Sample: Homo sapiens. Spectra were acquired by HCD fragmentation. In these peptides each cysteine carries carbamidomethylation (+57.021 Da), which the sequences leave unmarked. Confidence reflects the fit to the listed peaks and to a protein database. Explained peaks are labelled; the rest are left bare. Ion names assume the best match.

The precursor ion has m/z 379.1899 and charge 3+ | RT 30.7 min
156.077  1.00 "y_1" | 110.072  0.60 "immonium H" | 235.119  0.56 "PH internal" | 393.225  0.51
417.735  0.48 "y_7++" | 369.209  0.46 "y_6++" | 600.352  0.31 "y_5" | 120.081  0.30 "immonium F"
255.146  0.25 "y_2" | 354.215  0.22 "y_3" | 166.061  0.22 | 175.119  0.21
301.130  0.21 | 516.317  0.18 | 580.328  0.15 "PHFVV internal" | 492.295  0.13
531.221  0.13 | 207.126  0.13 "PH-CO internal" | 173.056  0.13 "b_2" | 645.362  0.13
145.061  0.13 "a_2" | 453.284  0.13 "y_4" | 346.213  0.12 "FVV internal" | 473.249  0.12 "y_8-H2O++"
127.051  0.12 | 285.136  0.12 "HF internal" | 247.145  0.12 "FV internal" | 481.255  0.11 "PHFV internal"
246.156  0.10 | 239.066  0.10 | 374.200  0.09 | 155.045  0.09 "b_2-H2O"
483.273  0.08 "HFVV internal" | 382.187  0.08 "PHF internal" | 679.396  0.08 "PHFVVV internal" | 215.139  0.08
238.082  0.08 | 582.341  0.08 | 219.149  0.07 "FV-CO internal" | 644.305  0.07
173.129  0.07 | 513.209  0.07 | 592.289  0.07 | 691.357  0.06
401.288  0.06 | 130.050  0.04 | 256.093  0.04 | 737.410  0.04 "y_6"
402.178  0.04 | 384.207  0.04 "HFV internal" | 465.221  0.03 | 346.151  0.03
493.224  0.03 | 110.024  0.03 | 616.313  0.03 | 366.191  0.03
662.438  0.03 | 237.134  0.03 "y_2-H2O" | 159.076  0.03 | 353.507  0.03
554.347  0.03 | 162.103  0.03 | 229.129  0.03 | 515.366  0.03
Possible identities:
#1 DGEPHFVVVH 0.99
PTMs: none
Elemental formula: C52H74N14O15
Calculated monoisotopic mass: 1134.5458 Da
Mass error: +1.8 ppm
Matched intensity: 64%
Backbone bonds with an ion: 8 of 9
Protein match: Aryl hydrocarbon receptor nuclear translocator (ARNT, P27540)
Protein positions: 298-307
Observed mass: 1134.548 Da